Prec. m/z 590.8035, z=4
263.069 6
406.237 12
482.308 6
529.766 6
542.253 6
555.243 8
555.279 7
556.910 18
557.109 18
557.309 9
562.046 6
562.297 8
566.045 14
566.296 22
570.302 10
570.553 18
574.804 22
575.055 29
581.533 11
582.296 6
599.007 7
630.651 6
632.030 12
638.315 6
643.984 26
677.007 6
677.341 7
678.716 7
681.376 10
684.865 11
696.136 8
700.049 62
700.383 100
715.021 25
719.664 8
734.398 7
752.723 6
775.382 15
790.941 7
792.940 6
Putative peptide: DM[Oxidation]GM[Oxidation]VTILVHNTASALRELEK
Assignment confidence: good, 90%
Modified residues: oxidation on M2 and oxidation on M4 | Formula: C99H170N28O34S2 | Monoisotopic mass: 2359.1876 Da | Error: -1.1 ppm | Protein: Bifunctional epoxide hydrolase 2 (Ephx2, P34914) | Taxon: Mus musculus
Peak identities: y19^3+ 13C = 700.38, y19^3+ = 700.05, p-CH4SO^4+ 13C = 575.06, p-CH4SO^4+ = 574.80, y17^3+ = 632.03, y12^2+ = 684.87, y20^4+ 13C = 562.30, y14^2+ = 790.94, y16^3+ = 599.01, y13^2+ = 734.40, y20^4+ = 562.05, b2 = 263.07

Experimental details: Sampled organism(s): Mus musculus. The sample: material: hippocampal synaptosomes; treatment: DSSO cross-linking. Proteins were subjected to digestion with trypsin. Instrument and fragmentation method: LTQ Orbitrap, CID.